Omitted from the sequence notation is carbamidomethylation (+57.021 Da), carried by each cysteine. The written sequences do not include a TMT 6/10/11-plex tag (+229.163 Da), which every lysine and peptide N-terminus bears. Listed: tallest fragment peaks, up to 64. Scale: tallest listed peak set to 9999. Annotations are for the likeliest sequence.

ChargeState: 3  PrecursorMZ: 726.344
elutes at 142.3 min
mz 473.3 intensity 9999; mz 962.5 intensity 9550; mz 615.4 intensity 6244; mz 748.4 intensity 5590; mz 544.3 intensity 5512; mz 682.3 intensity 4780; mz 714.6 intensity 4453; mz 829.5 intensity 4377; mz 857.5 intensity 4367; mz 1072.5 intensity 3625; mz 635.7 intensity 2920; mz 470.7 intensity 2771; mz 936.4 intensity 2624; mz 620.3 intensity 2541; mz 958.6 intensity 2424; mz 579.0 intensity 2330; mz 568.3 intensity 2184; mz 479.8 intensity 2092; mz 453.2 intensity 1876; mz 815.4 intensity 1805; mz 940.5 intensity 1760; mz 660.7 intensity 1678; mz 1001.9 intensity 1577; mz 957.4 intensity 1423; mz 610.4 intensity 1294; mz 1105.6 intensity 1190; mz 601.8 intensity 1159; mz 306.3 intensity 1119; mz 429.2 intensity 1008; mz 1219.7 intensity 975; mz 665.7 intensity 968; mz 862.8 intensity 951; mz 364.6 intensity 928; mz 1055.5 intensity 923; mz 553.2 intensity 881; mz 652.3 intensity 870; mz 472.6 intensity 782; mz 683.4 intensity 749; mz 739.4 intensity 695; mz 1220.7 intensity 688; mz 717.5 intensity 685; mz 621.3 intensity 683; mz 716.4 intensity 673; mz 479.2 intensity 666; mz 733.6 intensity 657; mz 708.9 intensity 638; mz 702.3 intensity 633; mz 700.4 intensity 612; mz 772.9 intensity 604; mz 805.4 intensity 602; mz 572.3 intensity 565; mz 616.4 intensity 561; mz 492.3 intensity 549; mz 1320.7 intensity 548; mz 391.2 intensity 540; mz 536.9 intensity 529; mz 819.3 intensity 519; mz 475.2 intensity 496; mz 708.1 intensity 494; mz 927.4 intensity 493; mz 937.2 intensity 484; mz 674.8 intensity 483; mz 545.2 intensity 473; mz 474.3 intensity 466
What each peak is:
- 306.3: y2
- 453.2: y3
- 473.3: b2
- 474.3: b2 isotope
- 479.2: y7 2+
- 536.9: y8 2+
- 544.3: b3
- 545.2: b3 isotope
- 553.2: b8 2+
- 568.3: y4
- 610.4: y9 2+
- 615.4: b4
- 616.4: b4 isotope
- 660.7: y10 2+
- 674.8: b10 2+
- 682.3: y5
- 683.4: y5 isotope
- 716.4: y11-H2O 2+
- 739.4: b11-H2O 2+
- 748.4: b11 2+
- 772.9: y12-H2O 2+
- 805.4: b12 2+
- 829.5: y6
- 857.5: b6
- 862.8: b13 2+
- 927.4: b14-H2O 2+
- 936.4: b14 2+
- 940.5: y7-NH3 or b7-H2O
- 957.4: y7
- 958.6: b7
- 1001.9: b15 2+
- 1072.5: y8
- 1105.6: b8
- 1219.7: y9
Suggested sequence: DQAAIETFDQFNDFMR
Posterior probability: 0.99
Modifications: only the fixed ones; Formula: C93[13C]4H142N23[15N]O31S; Explained intensity: 63%; Backbone bonds with an ion: 13 of 15; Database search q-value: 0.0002; Protein's organism: Paratrimastix pyriformis; Order taken from the database: D1-Q2, I5-E6

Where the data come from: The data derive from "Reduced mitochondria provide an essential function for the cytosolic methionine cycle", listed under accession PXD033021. organism=Paratrimastix pyriformis. Sample details: material: cells; tmt channels: differential centrifugation subcellular fractions (LOPIT). enzyme=trypsin. Which instrument and fragmentation? Orbitrap Fusion and CID. MS2 resolution: low (0.5 m/z tolerance).